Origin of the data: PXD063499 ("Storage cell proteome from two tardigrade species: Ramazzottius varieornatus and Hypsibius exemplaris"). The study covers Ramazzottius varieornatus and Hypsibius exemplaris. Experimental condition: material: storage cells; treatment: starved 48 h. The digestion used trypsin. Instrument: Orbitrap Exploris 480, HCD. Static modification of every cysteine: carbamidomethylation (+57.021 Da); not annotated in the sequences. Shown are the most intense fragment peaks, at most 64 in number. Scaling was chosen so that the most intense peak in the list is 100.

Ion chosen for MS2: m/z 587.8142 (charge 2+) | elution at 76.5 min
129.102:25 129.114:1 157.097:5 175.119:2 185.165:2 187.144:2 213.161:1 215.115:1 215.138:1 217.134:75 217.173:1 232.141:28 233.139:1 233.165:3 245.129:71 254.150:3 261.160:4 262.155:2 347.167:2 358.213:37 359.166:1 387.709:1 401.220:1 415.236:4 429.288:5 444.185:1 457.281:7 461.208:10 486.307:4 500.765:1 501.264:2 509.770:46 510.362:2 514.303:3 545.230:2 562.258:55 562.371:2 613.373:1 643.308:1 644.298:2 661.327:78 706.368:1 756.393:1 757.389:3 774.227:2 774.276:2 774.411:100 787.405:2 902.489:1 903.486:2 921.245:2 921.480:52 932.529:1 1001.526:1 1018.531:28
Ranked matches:
#1 GVPFLVTNDGR, probability 99%
Modified residues: none
Elemental formula: C52H83N15O16
Calculated monoisotopic mass: 1173.6142 Da
Precursor mass error: -0.3 ppm
Share of listed intensity explained: 94%
Organism: Ramazzottius varieornatus
Peak labels: 129.10 a2, 129.11 Imm-R, 157.10 b2, 175.12 y1, 185.17 internal LV-CO, 213.16 internal LV, 215.12 y2-NH3, 217.13 internal PF-CO, 232.14 y2, 233.17 internal FL-CO, 245.13 internal PF, 254.15 b3, 261.16 internal FL, 347.17 y3, 358.21 internal PFL, 387.71 y7²⁺, 401.22 b4, 444.19 y4-NH3, 457.28 internal VPFL, 461.21 y4, 486.31 a5, 500.77 y9-H2O²⁺, 509.77 y9²⁺, 514.30 b5, 545.23 y5-NH3, 562.26 y5, 613.37 b6, 644.30 y6-NH3, 661.33 y6, 756.39 y7-H2O, 757.39 y7-NH3, 774.41 y7, 921.48 y8, 1018.53 y9